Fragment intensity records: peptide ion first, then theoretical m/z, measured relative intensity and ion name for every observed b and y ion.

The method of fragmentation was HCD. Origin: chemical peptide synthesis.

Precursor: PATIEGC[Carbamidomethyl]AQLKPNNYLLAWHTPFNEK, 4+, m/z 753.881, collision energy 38
147.11 24 y1
169.10 83 b2
270.14 58 b3
276.16 10 y2
383.23 9 b4
390.20 23 y3
436.72 12 y7++
512.27 11 b5
529.76 2 y8++
537.27 10 y4
565.27 5 y9++
569.29 2 b6
621.82 3 y10++
634.32 100 y5
678.36 8 y11++
690.85 3 b13++
729.32 5 b7
735.37 37 y6
747.87 5 b14++
800.36 5 b8
829.40 4 b15++
872.43 24 y7
877.43 3 y22+++
922.46 5 y15++
928.42 6 b9
978.01 2 b18++
986.51 3 y16++
1041.50 7 b10
1058.51 12 y8
1129.54 13 y9
1169.60 3 b11
1242.63 12 y10
1355.71 5 y11
1843.91 3 y15

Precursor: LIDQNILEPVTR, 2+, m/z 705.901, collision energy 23
175.12 16 y1
227.18 28 b2
276.17 7 y2
342.20 7 b3
470.26 10 b4
472.29 83 y4
584.30 31 b5
592.82 11 y10++
601.33 42 y5
697.39 80 b6
714.41 100 y6
939.51 14 b8
941.54 24 y8
1184.63 35 y10

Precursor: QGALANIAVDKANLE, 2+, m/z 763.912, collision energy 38
148.06 10 y1
186.09 75 b2
257.12 100 b3
261.14 14 y2
370.21 31 b4
375.19 2 y3
441.25 6 b5
446.22 2 y4
555.29 4 b6
574.32 17 y5
579.31 1 y11++
668.37 2 b7
689.35 14 y6
739.41 1 b8
788.41 6 y7
859.45 9 y8
953.51 1 b10
972.54 2 y9
1086.58 2 y10
1157.62 1 y11